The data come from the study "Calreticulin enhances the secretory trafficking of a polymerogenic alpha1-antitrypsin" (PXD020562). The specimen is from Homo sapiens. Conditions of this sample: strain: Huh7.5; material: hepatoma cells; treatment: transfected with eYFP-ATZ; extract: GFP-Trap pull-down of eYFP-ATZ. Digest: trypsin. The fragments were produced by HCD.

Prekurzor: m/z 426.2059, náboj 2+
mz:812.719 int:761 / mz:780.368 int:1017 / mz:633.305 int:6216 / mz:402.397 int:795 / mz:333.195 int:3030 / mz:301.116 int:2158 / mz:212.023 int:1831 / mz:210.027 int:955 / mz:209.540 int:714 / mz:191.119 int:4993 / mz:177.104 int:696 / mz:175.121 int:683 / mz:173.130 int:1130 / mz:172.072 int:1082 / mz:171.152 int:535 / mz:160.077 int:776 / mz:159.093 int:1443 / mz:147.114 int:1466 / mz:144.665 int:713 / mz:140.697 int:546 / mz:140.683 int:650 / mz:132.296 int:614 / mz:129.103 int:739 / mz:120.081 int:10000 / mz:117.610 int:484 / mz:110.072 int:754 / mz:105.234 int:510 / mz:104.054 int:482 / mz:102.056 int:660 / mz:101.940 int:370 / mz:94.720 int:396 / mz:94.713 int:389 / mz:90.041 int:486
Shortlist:
1. AFGNEWK 90%
Modifications: none
Chemical formula: C40H54N10O11
Monoisotopic mass: 850.3974 Da
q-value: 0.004
Taxon: Homo sapiens
Observed mass: 850.397 Da
Ions assigned:
102.056  Imm-E
120.081  Imm-F
129.103  y1-H2O
147.114  y1
159.093  Imm-W
172.072  int GN
191.119  a2
301.116  int GNE
333.195  y2
633.305  y5
780.368  y6